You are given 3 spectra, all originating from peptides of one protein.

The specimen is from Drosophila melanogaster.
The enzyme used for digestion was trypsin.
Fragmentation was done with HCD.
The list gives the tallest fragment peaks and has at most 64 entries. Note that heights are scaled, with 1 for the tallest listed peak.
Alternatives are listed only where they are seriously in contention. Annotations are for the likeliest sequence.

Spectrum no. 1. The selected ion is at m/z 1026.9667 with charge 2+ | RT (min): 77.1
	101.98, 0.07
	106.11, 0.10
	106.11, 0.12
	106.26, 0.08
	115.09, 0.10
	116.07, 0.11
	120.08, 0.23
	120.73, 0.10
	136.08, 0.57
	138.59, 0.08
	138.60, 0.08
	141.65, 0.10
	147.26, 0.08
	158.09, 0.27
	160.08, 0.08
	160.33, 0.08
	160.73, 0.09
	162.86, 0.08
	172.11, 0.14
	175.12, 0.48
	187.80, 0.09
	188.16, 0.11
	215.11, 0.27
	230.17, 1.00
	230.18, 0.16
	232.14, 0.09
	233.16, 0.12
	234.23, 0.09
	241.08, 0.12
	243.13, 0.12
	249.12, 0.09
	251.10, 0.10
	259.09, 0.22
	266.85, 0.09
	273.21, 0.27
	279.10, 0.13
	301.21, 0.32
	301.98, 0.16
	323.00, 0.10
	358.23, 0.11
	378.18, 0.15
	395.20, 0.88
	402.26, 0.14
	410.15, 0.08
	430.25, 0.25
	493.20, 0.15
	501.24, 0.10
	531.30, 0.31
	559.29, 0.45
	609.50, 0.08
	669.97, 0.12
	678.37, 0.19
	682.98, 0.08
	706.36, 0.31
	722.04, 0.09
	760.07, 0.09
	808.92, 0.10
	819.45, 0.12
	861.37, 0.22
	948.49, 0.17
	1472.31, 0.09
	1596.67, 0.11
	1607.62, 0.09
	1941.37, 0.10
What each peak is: 175.12 is y1 | 232.14 is y2 | 395.20 is y3 | 861.37 is y7 | 301.21 is b1 | 430.25 is b2 | 559.29 is b3 | 706.36 is b4 | 819.45 is b5 | 948.49 is b6 | 158.09 is y1-NH3 | 215.11 is y2-NH3 | 378.18 is y3-NH3 | 493.20 is y4-NH3 | 273.21 is a1 | 402.26 is a2 | 531.30 is a3 | 678.37 is a4 | 241.08 is internal-EE-H2O | 243.13 is internal-LE | 251.10 is internal-YD-CO | 259.09 is internal-EE | 279.10 is internal-YD | 120.08 is immonium F | 136.08 is immonium Y | 230.17 is whole tag
Plausible peptides:
1. (+229.16)-AEEFLEEDSTYDYGR (99%)

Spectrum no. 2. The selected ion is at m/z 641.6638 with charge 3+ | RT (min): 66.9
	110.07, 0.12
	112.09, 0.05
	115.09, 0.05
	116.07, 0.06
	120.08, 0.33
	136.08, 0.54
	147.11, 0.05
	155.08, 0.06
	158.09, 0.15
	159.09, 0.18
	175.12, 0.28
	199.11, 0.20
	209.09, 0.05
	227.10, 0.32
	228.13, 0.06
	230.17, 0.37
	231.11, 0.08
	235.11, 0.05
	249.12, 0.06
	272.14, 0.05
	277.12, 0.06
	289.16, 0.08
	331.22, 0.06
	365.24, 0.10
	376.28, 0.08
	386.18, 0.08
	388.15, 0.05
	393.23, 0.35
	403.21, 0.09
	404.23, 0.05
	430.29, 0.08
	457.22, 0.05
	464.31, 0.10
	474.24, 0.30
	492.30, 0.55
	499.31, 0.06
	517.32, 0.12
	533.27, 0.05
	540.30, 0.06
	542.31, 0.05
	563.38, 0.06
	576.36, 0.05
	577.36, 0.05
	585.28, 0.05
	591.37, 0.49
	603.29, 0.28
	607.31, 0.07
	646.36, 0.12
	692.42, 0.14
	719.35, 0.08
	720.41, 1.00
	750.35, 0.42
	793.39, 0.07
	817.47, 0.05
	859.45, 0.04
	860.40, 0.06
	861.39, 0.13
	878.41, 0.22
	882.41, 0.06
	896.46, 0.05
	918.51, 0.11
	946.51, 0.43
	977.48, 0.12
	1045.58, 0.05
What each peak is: 175.12 is y1 | 289.16 is y3 | 403.21 is y4 | 474.24 is y5 | 603.29 is y6 | 750.35 is y7 | 878.41 is y8 | 977.48 is y9 | 393.23 is b1 | 492.30 is b2 | 591.37 is b3 | 720.41 is b4 | 817.47 is b5 | 946.51 is b6 | 1045.58 is b7 | 158.09 is y1-NH3 | 272.14 is y3-NH3 | 386.18 is y4-NH3 | 457.22 is y5-NH3 | 585.28 is y6-H2O | 860.40 is y8-H2O | 861.39 is y8-NH3 | 365.24 is a1 | 464.31 is a2 | 563.38 is a3 | 692.42 is a4 | 918.51 is a6 | 199.11 is internal-EP-CO | 209.09 is internal-EP-H2O | 227.10 is internal-EP | 228.13 is internal-VQ | 249.12 is internal-FE-CO | 277.12 is internal-FE | 112.09 is immonium R-NH3 | 120.08 is immonium F | 136.08 is immonium Y | 230.17 is whole tag
Plausible peptides:
1. (+229.16)-YVVEPEVQFEANGGR (99%)

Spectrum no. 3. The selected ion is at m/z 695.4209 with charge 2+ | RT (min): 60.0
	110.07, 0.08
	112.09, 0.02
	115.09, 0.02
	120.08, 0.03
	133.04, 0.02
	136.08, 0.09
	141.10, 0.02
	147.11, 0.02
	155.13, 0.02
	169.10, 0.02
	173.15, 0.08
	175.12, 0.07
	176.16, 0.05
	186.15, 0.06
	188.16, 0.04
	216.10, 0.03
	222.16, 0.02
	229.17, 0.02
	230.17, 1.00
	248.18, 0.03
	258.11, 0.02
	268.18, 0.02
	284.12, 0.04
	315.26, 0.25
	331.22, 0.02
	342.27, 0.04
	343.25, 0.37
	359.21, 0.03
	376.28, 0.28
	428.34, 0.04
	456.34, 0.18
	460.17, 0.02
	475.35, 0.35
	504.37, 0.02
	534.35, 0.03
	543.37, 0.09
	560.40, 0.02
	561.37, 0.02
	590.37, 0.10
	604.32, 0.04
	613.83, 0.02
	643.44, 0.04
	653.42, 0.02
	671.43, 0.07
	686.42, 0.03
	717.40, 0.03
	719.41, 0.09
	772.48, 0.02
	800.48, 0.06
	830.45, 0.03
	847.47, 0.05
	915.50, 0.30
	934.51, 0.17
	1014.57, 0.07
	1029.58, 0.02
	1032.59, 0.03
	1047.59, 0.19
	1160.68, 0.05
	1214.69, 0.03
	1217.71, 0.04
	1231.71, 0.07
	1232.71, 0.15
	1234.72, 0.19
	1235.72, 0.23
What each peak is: 376.28 is y1 | 475.35 is y2 | 590.37 is y3 | 719.41 is y4 | 847.47 is y5 | 934.51 is y6 | 1047.59 is y7 | 343.25 is b1 | 456.34 is b2 | 543.37 is b3 | 671.43 is b4 | 800.48 is b5 | 915.50 is b6 | 1014.57 is b7 | 830.45 is y5-NH3 | 1029.58 is y7-H2O | 653.42 is b4-H2O | 315.26 is a1 | 428.34 is a2 | 643.44 is a4 | 772.48 is a5 | 686.42 is prec-H2O++ | 216.10 is internal-SQ | 258.11 is internal-QE | 460.17 is internal-SQED | 230.17 is whole tag
Plausible peptides:
1. (+229.16)-ILSQEDVK(+229.16) (99%)

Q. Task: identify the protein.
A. UDP-glucose:glycoprotein glucosyltransferase (Uggt, Q09332).